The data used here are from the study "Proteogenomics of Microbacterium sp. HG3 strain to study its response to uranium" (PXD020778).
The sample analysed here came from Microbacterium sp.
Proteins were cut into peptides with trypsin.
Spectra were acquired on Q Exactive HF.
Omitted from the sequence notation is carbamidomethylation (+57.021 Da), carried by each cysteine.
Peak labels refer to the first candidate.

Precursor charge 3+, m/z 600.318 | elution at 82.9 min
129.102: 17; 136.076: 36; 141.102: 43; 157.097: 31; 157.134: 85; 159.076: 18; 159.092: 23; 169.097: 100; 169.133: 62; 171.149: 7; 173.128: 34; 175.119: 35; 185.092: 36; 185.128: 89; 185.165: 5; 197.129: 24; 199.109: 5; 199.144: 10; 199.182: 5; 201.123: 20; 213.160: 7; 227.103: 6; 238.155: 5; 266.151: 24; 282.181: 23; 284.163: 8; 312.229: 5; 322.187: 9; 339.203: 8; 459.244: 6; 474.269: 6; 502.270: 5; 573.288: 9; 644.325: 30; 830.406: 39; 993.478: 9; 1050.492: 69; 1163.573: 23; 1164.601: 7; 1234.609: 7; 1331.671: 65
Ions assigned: y1 = 175.119, y2 = 322.187, y3 = 459.244, y4 = 573.288, y5 = 644.325, y6 = 830.406, y7 = 993.478, y8 = 1050.492, y9 = 1163.573, y10 = 1234.609, y11 = 1331.671, b2 = 185.128, a2 = 157.134, int PA-CO = 141.102, int SP-CO = 157.097, int AS = 159.076, int PA = 169.097, int PV-CO = 169.133, int SP = 185.092, int PV = 197.129, int SPV-H2O = 266.151, int PAI = 282.181, int SPV = 284.163, int PAIG = 339.203, int PAIGY = 502.270, imm(Y) = 136.076, imm(W) = 159.092
Sequence: IASPVPAIGYWANHFR
Est. probability: 0.99
Other contenders: n/a
Modified residues: none
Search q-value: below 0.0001